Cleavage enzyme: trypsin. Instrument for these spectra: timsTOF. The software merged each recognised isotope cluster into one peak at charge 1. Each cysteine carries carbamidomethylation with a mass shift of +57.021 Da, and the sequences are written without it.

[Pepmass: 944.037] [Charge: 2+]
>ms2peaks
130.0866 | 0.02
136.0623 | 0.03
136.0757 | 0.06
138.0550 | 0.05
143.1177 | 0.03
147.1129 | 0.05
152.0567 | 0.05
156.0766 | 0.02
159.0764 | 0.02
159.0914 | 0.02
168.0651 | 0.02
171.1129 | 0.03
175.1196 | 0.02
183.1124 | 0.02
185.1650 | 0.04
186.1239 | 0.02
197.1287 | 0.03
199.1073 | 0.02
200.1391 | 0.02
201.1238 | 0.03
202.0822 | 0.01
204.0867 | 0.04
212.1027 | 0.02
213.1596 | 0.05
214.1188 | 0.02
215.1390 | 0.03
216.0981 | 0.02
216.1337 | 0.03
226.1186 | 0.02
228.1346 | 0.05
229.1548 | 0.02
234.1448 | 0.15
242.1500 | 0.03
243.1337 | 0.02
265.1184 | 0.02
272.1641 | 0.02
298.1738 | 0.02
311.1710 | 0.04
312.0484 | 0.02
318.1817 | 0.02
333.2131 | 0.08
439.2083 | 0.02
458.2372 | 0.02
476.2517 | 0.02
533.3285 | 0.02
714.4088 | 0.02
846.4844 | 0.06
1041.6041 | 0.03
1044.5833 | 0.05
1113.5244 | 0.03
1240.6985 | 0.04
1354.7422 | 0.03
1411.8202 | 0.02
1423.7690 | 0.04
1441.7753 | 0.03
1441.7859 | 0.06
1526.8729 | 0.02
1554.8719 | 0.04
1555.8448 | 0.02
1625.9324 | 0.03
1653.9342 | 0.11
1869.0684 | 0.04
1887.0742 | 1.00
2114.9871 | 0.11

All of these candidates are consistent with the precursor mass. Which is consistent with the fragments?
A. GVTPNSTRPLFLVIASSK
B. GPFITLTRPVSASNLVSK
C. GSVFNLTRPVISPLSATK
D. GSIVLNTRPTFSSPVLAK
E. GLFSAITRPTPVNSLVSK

(E)

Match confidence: 99%
Ions assigned:
* 130.0866 = y1-NH3
* 143.1177 = a2
* 147.1129 = y1
* 171.1129 = b2
* 216.1337 = y2-H2O
* 234.1448 = y2
* 298.1738 = int TPV
* 311.1710 = int PVN
* 318.1817 = b3
* 333.2131 = y3
* 458.2372 = b5-H2O
* 476.2517 = b5
* 533.3285 = y5
* 846.4844 = b8
* 1041.6041 = y10
* 1044.5833 = b10
* 1240.6985 = b12
* 1354.7422 = b13
* 1411.8202 = y13
* 1423.7690 = b14-H2O
* 1441.7753 = b14
* 1526.8729 = a15
* 1554.8719 = b15
* 1625.9324 = a16
* 1653.9342 = b16
* 1887.0742 = parent